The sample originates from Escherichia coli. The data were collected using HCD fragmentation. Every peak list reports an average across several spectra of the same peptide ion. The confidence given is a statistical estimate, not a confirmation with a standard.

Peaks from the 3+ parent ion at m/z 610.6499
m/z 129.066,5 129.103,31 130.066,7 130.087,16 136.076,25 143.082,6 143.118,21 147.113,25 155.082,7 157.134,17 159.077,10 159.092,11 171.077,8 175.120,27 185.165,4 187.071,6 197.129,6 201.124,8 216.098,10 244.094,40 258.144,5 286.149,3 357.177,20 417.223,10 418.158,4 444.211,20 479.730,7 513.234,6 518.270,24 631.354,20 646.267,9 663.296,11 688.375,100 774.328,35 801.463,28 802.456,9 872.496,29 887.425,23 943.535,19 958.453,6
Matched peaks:
175.120 y1 +R
417.223 y3 +NQ
518.270 y4 +T
631.354 y5 +I
688.375 y6 +G
801.463 y7 +I
872.496 y8 +A
943.535 y9 +A
129.066 b1 +(+57.02)-A
244.094 b2 +D
357.177 b3 +I
444.211 b4 +S
646.267 b6 +SD
774.328 b7 +Q
958.453 b9 +IA
286.149 y2-NH3
513.234 b5-H2O
216.098 a2
143.082 int. AA
201.124 int. IS
418.158 int. SSDQ
802.456 y7 isotope
Assignment: (+57.02)-ADISSDQIAAIGITNQR, probability 95%
PTMs: carbamidomethylation on the N-terminus; Chemical formula: C75H128N24O29; Matched intensity: 64%; Protein: Glycerol kinase (glpK, P0A6F3); Protein positions: 68-84; Organism: Escherichia coli; Order taken from the database: S5-D6, N15-Q16